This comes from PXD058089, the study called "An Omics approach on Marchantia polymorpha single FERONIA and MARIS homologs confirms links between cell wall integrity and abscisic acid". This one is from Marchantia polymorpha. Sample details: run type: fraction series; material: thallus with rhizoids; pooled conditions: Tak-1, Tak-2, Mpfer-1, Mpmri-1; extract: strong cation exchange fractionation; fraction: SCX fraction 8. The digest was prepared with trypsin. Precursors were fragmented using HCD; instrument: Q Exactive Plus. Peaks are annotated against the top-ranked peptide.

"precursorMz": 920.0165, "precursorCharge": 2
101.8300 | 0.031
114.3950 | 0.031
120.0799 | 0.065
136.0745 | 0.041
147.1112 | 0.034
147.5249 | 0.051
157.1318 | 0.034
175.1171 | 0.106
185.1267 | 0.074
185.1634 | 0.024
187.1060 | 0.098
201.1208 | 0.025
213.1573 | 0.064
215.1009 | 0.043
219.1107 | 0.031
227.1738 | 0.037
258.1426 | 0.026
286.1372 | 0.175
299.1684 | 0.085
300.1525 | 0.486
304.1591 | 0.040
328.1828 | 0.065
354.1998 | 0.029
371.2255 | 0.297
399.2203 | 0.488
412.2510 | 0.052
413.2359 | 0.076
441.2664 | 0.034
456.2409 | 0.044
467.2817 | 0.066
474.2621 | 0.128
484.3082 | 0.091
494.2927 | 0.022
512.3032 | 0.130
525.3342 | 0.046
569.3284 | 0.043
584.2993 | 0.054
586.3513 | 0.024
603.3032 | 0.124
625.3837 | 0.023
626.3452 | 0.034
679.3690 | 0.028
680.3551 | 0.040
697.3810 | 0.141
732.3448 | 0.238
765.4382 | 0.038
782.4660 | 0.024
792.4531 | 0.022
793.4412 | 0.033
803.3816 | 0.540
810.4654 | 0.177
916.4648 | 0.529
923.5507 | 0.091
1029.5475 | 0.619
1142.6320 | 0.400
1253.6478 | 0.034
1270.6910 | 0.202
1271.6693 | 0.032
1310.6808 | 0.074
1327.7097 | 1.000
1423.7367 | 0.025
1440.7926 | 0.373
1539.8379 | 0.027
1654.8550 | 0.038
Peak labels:
a2+: 157.1318
y1+: 175.1171
b2+: 185.1267
VL-CO internal: 185.1634
DV-CO internal: 187.1060
VL internal: 213.1573
DV internal: 215.1009
LL internal: 227.1738
ADV internal: 286.1372
LGQ internal: 299.1684
b3+: 300.1525
y2+: 304.1591
DVL internal: 328.1828
a4+: 371.2255
b4+: 399.2203
LGQL internal: 412.2510
y4+: 474.2621
a5+: 484.3082
b5-H2O+: 494.2927
b5+: 512.3032
b6+: 569.3284
y5+: 603.3032
b7-H2O+: 679.3690
b7-NH3+: 680.3551
b7+: 697.3810
y6+: 732.3448
a8+: 782.4660
b8-H2O+: 792.4531
b8-NH3+: 793.4412
y7+: 803.3816
b8+: 810.4654
y8+: 916.4648
b9+: 923.5507
y9+: 1029.5475
y10+: 1142.6320
y11+: 1270.6910
y12-NH3+: 1310.6808
y12+: 1327.7097
y13+: 1440.7926
Candidate: IADVLGQLLLAEEGLER - high, 99%
Molecular formula: C81H139N21O27 | Precursor error: +1.9 ppm | Intensity explained: 88% | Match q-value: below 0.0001 | Residues the ladder does not order: I1-A2, G14-L15